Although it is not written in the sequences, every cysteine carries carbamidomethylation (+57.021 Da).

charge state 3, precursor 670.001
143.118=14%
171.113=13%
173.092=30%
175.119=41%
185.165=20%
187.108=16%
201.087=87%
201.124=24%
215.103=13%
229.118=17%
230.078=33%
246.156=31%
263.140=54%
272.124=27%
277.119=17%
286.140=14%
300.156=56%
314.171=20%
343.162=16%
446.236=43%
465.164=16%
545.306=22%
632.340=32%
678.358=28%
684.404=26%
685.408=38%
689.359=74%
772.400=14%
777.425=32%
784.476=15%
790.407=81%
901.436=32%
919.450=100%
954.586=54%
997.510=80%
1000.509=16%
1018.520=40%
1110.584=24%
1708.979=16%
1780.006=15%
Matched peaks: 919.450 y9; 201.087 b2; 790.407 y8; 689.359 y7; 300.156 b3; 446.236 y4; 175.119 y1; 1018.520 y10; 632.340 y6; 901.436 y9-H2O; 246.156 y2; 173.092 a2; 272.124 int. AEA; 201.124 int. IS; 545.306 y5; 229.118 int. EV; 187.108 int. SV; 1000.509 y10-H2O; 465.164 int. SFDD; 772.400 y8-H2O; 143.118 int. VA-CO; 171.113 int. VA
Possible peptides:
#1 AEVISFDDLVETGSVAEAR | 0.99
Formula: C86H138N22O33
Matched intensity: 62%
Cleavages seen: 11 of 18
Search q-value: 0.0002
Precursor neutral mass: 2006.981 Da
Residues the ladder does not order: A1-E2, I4-L9, A16-E17

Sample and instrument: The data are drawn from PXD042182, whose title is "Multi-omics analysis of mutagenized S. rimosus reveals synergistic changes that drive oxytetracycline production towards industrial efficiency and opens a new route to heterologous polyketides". The biological source of the sample is Streptomyces rimosus subsp. rimosus. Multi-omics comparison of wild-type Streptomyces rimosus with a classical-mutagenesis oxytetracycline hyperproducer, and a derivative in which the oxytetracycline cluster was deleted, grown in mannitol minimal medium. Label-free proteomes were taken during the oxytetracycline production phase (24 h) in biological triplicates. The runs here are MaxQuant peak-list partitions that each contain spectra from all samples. The sample: material: cells. The enzyme used for digestion was trypsin. Spectra were acquired on Q Exactive HF. Processing: isotope clusters collapsed and converted to charge 1; other peaks left as measured.